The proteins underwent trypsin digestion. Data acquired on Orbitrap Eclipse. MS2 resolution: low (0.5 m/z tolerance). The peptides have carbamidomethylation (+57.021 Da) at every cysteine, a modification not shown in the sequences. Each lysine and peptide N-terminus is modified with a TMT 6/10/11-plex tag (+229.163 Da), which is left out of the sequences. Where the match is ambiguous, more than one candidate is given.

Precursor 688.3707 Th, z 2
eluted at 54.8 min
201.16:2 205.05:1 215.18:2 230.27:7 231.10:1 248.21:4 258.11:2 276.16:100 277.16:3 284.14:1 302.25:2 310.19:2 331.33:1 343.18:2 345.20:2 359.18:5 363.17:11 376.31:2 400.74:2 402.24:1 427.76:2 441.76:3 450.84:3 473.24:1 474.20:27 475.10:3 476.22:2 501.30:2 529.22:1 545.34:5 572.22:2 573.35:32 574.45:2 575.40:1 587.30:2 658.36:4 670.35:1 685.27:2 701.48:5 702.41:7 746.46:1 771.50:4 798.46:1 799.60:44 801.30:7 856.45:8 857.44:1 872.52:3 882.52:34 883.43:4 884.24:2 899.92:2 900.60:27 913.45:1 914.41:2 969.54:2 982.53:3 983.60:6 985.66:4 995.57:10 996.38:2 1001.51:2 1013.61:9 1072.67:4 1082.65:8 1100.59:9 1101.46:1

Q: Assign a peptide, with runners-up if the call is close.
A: EDVLLTLSPC
Confidence: very high
Alternative assignments: none found

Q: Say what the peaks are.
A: 276.16 is y2, 359.18 is b1, 363.17 is y3, 474.20 is b2, 475.10 is b2 isotope, 545.34 is a3, 573.35 is b3, 574.45 is b3 isotope, 658.36 is a4, 771.50 is a5, 799.60 is b5, 872.52 is a6, 882.52 is b6-H2O, 883.43 is b6-H2O isotope, 900.60 is b6, 985.66 is a7, 995.57 is b7-H2O, 996.38 is b7-H2O isotope, 1013.61 is b7, 1072.67 is a8, 1082.65 is b8-H2O, 1100.59 is b8, 1101.46 is b8 isotope

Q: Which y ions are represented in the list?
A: y2 and y3.

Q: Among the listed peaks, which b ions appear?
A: b1, b2, b3, b5, b6, b7 and b8.

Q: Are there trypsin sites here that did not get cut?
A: Missed sites: 0.

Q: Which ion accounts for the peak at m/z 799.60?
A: Ion: b5. m/z: 799.60. Corresponds to the first 5 residues (EDVLL), charge 1+.